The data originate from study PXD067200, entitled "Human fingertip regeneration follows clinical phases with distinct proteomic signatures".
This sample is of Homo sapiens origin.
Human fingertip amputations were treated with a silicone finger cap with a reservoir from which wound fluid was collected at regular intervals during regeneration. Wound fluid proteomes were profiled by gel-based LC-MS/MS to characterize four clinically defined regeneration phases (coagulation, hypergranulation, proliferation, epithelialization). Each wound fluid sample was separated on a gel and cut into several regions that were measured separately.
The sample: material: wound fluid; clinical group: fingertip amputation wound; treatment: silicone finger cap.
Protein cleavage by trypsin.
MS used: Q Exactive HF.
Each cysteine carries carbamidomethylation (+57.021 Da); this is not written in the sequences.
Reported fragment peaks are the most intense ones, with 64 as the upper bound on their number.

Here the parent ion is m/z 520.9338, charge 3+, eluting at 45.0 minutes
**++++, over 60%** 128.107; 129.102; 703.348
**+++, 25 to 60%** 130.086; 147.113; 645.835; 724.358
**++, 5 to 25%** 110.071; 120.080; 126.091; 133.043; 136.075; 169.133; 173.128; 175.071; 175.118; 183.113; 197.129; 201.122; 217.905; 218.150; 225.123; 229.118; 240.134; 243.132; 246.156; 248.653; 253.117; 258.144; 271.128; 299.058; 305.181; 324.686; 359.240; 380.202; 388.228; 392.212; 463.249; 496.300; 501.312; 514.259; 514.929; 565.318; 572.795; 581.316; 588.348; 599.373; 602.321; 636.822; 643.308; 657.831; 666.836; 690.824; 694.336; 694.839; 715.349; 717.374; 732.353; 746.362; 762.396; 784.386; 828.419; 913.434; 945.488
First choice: (ac)-LDELRDEGKASSAK [0.80]
Assignments: 128.107 = a1, 129.102 = y1-H2O, 130.086 = y1-NH3, 147.113 = y1, 175.071 = internal-SS, 201.122 = y2-NH3, 218.150 = y2, 243.132 = a2, 253.117 = b2-H2O, 271.128 = b2, 305.181 = y3, 324.686 = y7++, 380.202 = y8-H2O++, 392.212 = y4, 463.249 = y5, 514.259 = internal-DELR, 514.929 = parent-H2O+++, 572.795 = y11-NH3++, 581.316 = y11++, 636.822 = y12-H2O++, 645.835 = y12++, 694.336 = y13-H2O++, 694.839 = y13-NH3++, 703.348 = y13++, 784.386 = b6, 913.434 = b7